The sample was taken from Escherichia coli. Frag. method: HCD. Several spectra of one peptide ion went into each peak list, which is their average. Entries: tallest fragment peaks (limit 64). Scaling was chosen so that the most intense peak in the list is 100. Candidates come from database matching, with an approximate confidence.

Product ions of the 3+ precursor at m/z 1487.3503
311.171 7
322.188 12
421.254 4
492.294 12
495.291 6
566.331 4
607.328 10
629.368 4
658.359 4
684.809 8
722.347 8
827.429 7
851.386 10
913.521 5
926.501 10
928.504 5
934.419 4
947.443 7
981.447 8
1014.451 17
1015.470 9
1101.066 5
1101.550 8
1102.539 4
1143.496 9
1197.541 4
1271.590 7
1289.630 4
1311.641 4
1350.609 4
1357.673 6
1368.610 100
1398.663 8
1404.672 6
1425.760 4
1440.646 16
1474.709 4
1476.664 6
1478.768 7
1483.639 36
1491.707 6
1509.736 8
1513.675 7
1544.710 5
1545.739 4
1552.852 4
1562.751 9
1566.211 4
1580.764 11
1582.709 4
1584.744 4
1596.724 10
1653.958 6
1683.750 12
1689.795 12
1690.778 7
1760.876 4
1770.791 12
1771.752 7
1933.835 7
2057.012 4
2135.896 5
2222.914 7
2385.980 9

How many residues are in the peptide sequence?
The peptide is 42 residues long.

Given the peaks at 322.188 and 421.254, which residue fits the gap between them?
That is a gap of 99.066, so it matches valine (V) (residue mass 99.068).

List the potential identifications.
GTTSQDAPFGTLLGYAPGGVAIYSSDYSSLDPQEYEDDAVFR (prob. 0.99)

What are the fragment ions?
311.171 int(PGGV)
322.188 y2
421.254 y3
492.294 y4
495.291 int(PGGVAI)
607.328 y5
629.368 int(PFGTLL)
684.809 y11²⁺
722.347 y6
851.386 y7
1014.451 y8
1015.470 y8 13C
1143.496 y9
1289.630 b13
1350.609 y11-H2O
1368.610 y11
1440.646 y26²⁺
1483.639 y12
1491.707 b15-H2O
1509.736 b15
1562.751 b16-H2O
1580.764 b16
1596.724 y13
1683.750 y14
1690.778 y31-NH3²⁺
1770.791 y15
1933.835 y16
2057.012 b22-H2O
2135.896 y18
2222.914 y19
2385.980 y20

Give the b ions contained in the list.
b13, b15 and b16.

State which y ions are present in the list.
y2, y3, y4, y5, y6, y7, y8, y9, y11, y12, y13, y14, y15, y16, y18, y19, y20 and y26.

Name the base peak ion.
The signal at m/z 1368.610 corresponds to y11, namely the last 11 residues (PQEYEDDAVFR), charge 1+.